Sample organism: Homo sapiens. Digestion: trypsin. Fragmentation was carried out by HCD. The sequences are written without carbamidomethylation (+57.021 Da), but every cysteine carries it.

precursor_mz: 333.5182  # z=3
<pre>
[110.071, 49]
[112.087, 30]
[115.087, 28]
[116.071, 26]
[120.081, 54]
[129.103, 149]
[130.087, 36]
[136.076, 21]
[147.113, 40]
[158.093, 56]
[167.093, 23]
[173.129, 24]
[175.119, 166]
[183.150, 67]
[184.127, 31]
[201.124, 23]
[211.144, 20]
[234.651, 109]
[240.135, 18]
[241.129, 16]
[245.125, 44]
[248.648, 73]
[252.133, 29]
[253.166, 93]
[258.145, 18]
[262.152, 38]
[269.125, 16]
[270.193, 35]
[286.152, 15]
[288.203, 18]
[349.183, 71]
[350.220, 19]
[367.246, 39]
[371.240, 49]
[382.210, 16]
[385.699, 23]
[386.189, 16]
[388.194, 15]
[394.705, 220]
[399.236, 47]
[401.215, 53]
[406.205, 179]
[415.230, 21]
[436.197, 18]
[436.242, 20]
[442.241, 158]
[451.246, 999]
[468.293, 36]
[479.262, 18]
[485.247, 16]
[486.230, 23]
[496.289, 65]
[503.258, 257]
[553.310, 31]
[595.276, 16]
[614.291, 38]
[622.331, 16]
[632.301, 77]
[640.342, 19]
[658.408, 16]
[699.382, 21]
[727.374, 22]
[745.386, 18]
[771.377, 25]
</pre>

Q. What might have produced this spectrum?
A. PLREPGSSR - 99%

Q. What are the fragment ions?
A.
imm R-NH3 112.087
y1-NH3 158.093
y1 175.119
a2 183.150
b3++ 184.127
b2 211.144
b4-NH3++ 240.135
y2-NH3 245.125
b4++ 248.648
y5++ 252.133
y2 262.152
internal LR 270.193
internal RE 286.152
y3 349.183
b3-NH3 350.220
b3 367.246
y7-H2O++ 385.699
y7-NH3++ 386.189
y4-H2O 388.194
y7++ 394.705
internal LRE 399.236
y4 406.205
y8-H2O++ 442.241
y8++ 451.246
a4 468.293
b4-NH3 479.262
y5-H2O 485.247
y5-NH3 486.230
b4 496.289
y5 503.258
y6-H2O 614.291
y6 632.301
y7-NH3 771.377

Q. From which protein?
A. Regulator of G-protein signaling 14 (RGS14, O43566), residues 192 to 200.

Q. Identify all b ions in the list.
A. b2, b3 and b4.

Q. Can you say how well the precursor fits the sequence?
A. Calculated m/z 333.5174 implies an error of +2.3 ppm.